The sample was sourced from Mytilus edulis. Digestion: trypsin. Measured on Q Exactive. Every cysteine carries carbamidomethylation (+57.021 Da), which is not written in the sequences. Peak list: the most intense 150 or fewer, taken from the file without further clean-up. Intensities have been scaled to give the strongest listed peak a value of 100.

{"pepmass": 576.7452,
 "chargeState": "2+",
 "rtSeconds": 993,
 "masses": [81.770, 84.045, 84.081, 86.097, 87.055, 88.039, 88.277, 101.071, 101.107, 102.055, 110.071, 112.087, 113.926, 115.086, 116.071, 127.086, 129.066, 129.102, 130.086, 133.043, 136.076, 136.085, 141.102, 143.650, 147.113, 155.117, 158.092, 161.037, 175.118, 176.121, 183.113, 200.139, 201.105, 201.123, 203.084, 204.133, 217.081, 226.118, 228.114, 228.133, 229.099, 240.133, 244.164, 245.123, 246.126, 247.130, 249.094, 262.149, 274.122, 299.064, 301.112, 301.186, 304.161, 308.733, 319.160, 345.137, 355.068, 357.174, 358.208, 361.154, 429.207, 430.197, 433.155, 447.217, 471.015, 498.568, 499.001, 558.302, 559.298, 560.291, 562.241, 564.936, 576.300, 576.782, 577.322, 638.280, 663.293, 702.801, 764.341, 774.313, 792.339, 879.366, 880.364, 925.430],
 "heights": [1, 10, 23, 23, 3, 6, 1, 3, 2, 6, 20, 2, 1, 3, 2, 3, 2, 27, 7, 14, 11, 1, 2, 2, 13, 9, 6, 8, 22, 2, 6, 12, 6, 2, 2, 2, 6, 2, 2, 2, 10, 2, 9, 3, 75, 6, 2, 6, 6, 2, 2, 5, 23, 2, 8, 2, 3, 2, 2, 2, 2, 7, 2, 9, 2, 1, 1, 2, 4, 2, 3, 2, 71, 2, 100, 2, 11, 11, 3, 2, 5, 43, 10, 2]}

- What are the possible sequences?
  1. CISETDQGDK 0.99

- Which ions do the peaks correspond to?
  m/z 84.045: immonium E-H2O
m/z 84.081: immonium K-NH3
m/z 86.097: immonium L/I
m/z 88.039: immonium D
m/z 101.071: immonium Q
m/z 101.107: immonium K
m/z 102.055: immonium E
m/z 129.102: y1-H2O
m/z 130.086: y1-NH3
m/z 133.043: a1
m/z 147.113: y1
m/z 183.113: internal IS-H2O
m/z 201.123: internal IS
m/z 217.081: internal SE
m/z 246.126: a2
m/z 247.130: a2 isotope
m/z 274.122: b2
m/z 301.112: internal DQG
m/z 319.160: y3
m/z 345.137: internal TDQ
m/z 361.154: b3
m/z 429.207: y4-H2O
m/z 430.197: y4-NH3
m/z 433.155: internal SETD
m/z 447.217: y4
m/z 562.241: y5
m/z 663.293: y6
m/z 792.339: y7
m/z 879.366: y8
m/z 880.364: y8 isotope